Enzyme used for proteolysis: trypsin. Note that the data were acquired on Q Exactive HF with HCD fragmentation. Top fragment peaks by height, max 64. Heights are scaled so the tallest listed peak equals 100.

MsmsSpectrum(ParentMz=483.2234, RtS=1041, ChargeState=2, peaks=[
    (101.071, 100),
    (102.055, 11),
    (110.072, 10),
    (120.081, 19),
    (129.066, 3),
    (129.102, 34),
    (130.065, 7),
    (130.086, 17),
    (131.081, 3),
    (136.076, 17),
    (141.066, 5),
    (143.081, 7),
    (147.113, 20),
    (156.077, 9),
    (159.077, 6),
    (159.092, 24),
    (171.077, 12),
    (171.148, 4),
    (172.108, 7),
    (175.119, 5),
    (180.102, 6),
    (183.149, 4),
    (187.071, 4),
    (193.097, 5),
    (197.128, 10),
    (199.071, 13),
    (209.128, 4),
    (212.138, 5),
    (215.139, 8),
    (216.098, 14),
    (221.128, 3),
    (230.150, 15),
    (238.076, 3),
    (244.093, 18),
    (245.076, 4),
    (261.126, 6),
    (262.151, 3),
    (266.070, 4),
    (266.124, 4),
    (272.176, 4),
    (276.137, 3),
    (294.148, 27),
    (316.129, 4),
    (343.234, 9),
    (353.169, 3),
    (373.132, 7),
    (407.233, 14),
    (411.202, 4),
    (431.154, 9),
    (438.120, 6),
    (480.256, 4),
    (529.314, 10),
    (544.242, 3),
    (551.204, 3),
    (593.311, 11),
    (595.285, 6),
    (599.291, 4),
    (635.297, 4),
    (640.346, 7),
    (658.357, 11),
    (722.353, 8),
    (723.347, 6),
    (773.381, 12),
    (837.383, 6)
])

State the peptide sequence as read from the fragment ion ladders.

The precursor m/z of 483.2234 at charge 2+ translates to a neutral mass of 964.432 Da.

We read the y series from the C-terminus, starting from water plus a proton (19.018):
y1 147.113: +128.095 = K
y2 294.148: +147.035 = M(+15.99)
y3 407.233: +113.085 = L/I
y4 593.311: +186.078 = W
y5 722.353: +129.042 = E
y6 837.383: +115.030 = D
MH+ minus the last y ion: 128.06 = A with the terminal +57.02

b ions: N-terminus first, starting mass one proton (1.007):
b1 129.066: +128.059 = A with the terminal +57.02
b2 244.093: +115.027 = D
b3 373.132: +129.039 = E

The match is the peptide (+57.02)-ADEWLM(+15.99)K. Its calculated mass is 964.432 Da. The mass differences alone cannot distinguish L from I.

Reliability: highly likely
Fragment annotation: 101.071 [a1] | 129.102 [y1-18] | 294.148 [y2] | 159.092 [imm W] | 147.113 [y1] | 244.093 [b2] | 130.086 [y1-17] | 230.150 [y2-64] | 407.233 [y3] | 216.098 [a2] | 773.381 [y6-64] | 102.055 [imm E] | 593.311 [y4] | 658.357 [y5-64] | 529.314 [y4-64] | 431.154 [internal DEW] | 343.234 [y3-64] | 722.353 [y5] | 373.132 [b3] | 837.383 [y6] | 261.126 [internal LM(+15.99)] | 245.076 [internal DE] | 316.129 [internal EW] | 544.242 [internal DEWL] | 276.137 [y2-18] | 353.169 [y5-17^2] | 129.066 [b1]